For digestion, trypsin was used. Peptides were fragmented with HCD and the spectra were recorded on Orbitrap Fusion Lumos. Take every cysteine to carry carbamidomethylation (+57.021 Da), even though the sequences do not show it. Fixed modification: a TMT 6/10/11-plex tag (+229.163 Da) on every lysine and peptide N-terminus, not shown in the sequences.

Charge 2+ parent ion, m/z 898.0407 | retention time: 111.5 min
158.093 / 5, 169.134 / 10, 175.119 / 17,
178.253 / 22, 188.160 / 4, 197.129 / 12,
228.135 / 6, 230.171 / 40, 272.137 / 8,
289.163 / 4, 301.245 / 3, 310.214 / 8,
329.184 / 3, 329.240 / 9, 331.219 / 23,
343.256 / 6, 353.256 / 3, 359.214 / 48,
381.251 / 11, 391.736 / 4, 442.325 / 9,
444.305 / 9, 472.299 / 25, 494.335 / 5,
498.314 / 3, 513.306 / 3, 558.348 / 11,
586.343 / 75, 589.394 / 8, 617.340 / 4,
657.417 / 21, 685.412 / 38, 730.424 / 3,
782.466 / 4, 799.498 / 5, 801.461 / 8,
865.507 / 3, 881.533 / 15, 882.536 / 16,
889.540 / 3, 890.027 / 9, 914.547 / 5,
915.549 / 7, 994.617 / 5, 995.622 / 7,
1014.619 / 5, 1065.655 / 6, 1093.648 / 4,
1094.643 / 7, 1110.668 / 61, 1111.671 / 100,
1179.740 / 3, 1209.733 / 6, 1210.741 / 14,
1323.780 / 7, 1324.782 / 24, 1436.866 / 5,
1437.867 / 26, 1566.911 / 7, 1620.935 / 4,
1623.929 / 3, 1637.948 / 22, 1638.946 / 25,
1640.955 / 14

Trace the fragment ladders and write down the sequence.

The neutral mass of the precursor (m/z 898.0407, 2+) is 1794.067 Da.

y ladder as read from the C-terminus, with water plus a proton (19.018) as the base:
y1 175.119: +156.101 = R
y2 289.163: +114.044 = N
y ion 617.340: +328.177 = a gap that this step does not resolve
y ion 730.424: +113.084 = L/I
y ion 801.461: +71.037 = A
y ion 914.547: +113.086 = L/I
y ion 1110.668: +196.121 = possibly P + V (order not shown)
y ion 1209.733: +99.065 = V
y ion 1323.780: +114.047 = N
y ion 1436.866: +113.086 = L/I
The last y ion falls 358.21 short of MH+, which corresponds to E with the terminal +229.16

Stepping through the b ions from the N-terminus, beginning from a proton (1.007):
b1 359.214: +358.207 = E with the terminal +229.16
b2 472.299: +113.085 = L/I
b3 586.343: +114.044 = N
b4 685.412: +99.069 = V
b5 782.466: +97.054 = P
b6 881.533: +99.067 = V
b7 994.617: +113.084 = L/I
b8 1065.655: +71.038 = A

What the steps support is ELNVPVLAL<gap 328.177>NR; they leave the rest open. Leu and Ile weigh the same, so both are written L.

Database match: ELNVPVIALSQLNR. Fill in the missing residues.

Gap 328.177 -> SQL (328.175)
The whole peptide comes to 1794.057 Da, against 1794.067 measured.

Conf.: secure
Assigned peaks:
| m/z | ion |
|---|---|
| 175.119 | y1 |
| 289.163 | y2 |
| 617.340 | y5 |
| 730.424 | y6 |
| 801.461 | y7 |
| 914.547 | y8 |
| 1110.668 | y10 |
| 1209.733 | y11 |
| 1323.780 | y12 |
| 1436.866 | y13 |
| 359.214 | b1 |
| 472.299 | b2 |
| 586.343 | b3 |
| 685.412 | b4 |
| 782.466 | b5 |
| 881.533 | b6 |
| 994.617 | b7 |
| 1065.655 | b8 |
| 158.093 | y1-NH3 |
| 272.137 | y2-NH3 |
| 1093.648 | y10-NH3 |
| 331.219 | a1 |
| 444.305 | a2 |
| 558.348 | a3 |
| 657.417 | a4 |
| 169.134 | int. VP-CO |
| 197.129 | int. VP |
| 228.135 | int. LN |
| 310.214 | int. PVI |
| 329.184 | int. LSQ |
| 381.251 | int. PVIA |
| 494.335 | int. PVIAL |
| 230.171 | intact tag |
| 882.536 | b6 isotope |